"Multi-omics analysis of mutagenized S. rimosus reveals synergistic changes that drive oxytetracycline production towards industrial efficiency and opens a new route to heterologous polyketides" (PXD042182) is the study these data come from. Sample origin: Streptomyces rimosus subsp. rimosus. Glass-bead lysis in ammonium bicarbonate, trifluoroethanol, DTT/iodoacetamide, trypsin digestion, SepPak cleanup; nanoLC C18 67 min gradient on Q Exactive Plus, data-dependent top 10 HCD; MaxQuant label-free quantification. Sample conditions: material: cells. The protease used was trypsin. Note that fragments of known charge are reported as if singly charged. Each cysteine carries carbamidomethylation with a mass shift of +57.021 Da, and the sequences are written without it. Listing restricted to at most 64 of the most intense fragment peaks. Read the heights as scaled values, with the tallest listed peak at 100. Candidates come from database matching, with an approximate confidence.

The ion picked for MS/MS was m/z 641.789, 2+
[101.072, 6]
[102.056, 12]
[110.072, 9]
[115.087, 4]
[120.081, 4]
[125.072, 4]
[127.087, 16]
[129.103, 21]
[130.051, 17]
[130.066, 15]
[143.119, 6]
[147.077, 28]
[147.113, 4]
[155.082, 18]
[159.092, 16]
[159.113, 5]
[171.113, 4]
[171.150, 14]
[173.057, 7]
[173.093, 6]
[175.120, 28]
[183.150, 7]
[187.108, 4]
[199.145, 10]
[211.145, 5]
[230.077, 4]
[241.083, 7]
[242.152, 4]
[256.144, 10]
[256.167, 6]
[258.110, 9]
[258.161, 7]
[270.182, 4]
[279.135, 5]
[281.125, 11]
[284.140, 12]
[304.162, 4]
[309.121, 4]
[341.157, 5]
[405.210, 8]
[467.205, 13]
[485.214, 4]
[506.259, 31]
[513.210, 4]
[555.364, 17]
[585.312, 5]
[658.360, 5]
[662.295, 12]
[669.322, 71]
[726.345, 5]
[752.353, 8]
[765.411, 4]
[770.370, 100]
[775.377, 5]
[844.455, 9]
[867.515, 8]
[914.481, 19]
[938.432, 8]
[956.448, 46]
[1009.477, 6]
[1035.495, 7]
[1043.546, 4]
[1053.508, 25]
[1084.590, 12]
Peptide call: GDGPWTYTTER
Probability correct: 99%
Elemental formula: C56H79N15O20
Intensity explained: 56%
Bonds covered: 9 of 10
From protein: phospholipase C (plcN1, A0ABY3YUT3)
Position in protein: 545-555
Peak identities:
mz,ion
102.056,imm E
127.087,GP-28 internal
155.082,GP internal
159.092,imm W
173.057,b2
175.120,y1
230.077,b3
256.144,PW-28 internal
284.140,PW internal
304.162,y2
309.121,b4-18
405.210,y3
485.214,a5
506.259,y4
513.210,b5
669.322,y5
752.353,y6-18
770.370,y6
938.432,y7-18
956.448,y7
1035.495,y8-18
1053.508,y8